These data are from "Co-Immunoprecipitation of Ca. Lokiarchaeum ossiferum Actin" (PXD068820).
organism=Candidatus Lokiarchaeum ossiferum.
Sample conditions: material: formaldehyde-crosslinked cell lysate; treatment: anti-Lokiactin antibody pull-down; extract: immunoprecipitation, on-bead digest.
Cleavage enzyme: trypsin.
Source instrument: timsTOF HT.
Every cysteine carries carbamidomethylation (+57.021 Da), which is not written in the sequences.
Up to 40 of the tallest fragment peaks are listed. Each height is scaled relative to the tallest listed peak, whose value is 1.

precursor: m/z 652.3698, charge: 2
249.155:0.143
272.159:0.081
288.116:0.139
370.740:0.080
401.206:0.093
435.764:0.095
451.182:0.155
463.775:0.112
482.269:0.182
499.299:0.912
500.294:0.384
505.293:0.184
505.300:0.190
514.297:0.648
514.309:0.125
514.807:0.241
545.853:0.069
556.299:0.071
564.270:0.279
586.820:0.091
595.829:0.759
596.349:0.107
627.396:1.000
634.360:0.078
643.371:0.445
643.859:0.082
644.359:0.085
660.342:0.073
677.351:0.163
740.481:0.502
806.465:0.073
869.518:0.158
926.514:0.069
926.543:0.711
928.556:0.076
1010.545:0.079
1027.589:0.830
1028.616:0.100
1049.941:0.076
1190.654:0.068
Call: IYTGEIKPNIR, probability 0.99
PTMs: none | Elemental formula: C59H98N16O17 | Calculated monoisotopic mass: 1302.7296 Da | Precursor error: -3.5 ppm | Matched intensity: 80% | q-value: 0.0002 | Protein match: N(4)-bis(Aminopropyl)spermidine synthase (NEF87_000160, A0ABY6HK21) | Position in protein: 336-346
Annotated peaks: 249.16 [a2], 288.12 [internal-TGE], 370.74 [y6++], 401.21 [internal-TGEI], 451.18 [internal-YTGE], 463.78 [y8++], 482.27 [y4-NH3], 499.30 [y4], 505.29 [y9-H2O++], 514.30 [y9++], 564.27 [b5], 586.82 [y10-H2O++], 595.83 [y10++], 627.40 [y5], 643.37 [precursor-H2O++], 643.86 [precursor-NH3++], 644.36 [precursor-NH3++ isotope], 677.35 [b6], 740.48 [y6], 869.52 [y7], 926.54 [y8], 1027.59 [y9], 1190.65 [y10]